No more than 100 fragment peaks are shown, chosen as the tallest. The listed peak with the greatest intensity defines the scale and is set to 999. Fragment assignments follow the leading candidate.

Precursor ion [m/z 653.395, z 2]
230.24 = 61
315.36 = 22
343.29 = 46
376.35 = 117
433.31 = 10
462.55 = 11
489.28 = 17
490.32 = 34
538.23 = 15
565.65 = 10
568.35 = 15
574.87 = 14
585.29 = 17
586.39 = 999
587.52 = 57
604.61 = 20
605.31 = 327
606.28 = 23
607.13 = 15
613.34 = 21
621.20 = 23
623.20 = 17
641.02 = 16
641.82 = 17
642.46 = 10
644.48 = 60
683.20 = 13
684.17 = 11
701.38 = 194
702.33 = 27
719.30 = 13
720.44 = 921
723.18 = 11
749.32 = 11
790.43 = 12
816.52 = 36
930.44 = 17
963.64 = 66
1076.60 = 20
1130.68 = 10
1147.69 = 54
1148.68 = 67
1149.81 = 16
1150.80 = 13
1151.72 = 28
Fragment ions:
- 315.36: a1
- 343.29: b1
- 376.35: y1
- 490.32: b2
- 586.39: y3
- 605.31: b3
- 606.28: b3 isotope
- 644.48: p-H2O²⁺
- 701.38: y4
- 720.44: b4
- 816.52: y5
- 963.64: y6
Best candidate: [+229.1629]-LFDDPLK[+229.1629]
Estimated confidence: secure
Formula: C56[13C]8H102N10[15N]2O16
Theoretical neutral mass: 1304.7746 Da
Intensity explained: 81%
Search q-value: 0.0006
Protein's organism: Paratrimastix pyriformis
Observed mass: 1304.775 Da

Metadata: organism=Paratrimastix pyriformis. Sample conditions: material: cells; tmt channels: differential centrifugation subcellular fractions (LOPIT). Peptides were produced with trypsin as the protease. The measurements used Orbitrap Fusion as the mass spectrometer and CID for fragmentation. Fragments were measured at unit resolution, so match them within 0.5 m/z.